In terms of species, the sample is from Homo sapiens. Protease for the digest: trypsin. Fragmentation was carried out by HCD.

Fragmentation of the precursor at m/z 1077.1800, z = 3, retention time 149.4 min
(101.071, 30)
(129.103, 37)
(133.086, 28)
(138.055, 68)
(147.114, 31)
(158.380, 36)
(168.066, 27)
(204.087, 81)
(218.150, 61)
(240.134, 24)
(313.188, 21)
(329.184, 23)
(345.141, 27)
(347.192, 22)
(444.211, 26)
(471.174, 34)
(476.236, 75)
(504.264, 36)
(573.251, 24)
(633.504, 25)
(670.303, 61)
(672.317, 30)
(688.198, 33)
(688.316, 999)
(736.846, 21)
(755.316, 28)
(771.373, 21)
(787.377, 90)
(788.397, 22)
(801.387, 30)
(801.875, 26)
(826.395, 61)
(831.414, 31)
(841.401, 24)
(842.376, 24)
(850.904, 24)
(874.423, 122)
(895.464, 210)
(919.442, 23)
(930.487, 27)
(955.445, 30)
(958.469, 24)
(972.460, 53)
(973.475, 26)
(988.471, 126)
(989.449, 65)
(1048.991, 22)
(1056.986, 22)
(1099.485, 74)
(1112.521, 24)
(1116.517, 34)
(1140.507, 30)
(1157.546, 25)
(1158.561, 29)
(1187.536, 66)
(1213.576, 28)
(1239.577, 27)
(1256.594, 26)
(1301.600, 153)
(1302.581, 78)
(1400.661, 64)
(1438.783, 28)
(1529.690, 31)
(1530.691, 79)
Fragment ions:
- y1, 147.114
- y2, 218.150
- y3, 347.192
- y4, 476.236
- y6, 688.316
- y7, 787.377
- y8, 874.423
- y9, 988.471
- y10, 1116.517
- y11, 1187.536
- y12, 1301.600
- y13, 1400.661
- y14, 1529.690
- b8, 972.460
- b10, 1157.546
- b11, 1256.594
- b13++, 736.846
- b19++, 1056.986
- y1-H2O, 129.103
- y3-H2O, 329.184
- y5-H2O, 573.251
- y6-H2O, 670.303
- y10-NH3, 1099.485
- b2-NH3, 240.134
- b6-NH3, 755.316
- b8-NH3, 955.445
- b10-NH3, 1140.507
- b11-NH3, 1239.577
- b15-H2O++, 841.401
- b20-NH3++, 1112.521
- a1, 101.071
- internal-TDQ, 345.141
- internal-QVTD, 444.211
- internal-PDEE, 471.174
- y14 iso1, 1530.691
Leading candidate: QKQEEESLGQVTDQVEVNAQNSVPDEEAK picked at isotope +1 - 0.85
Share of listed intensity explained: 69% | Cleavages seen: 17 of 28 | Protein: Caldesmon (CALD1, Q05682) | Neutral mass: 3228.518 Da (M+1 peak) | Order not shown by the fragments: Q1-L8, G9-Q10, T12-D13, Q14-V15, P24-D25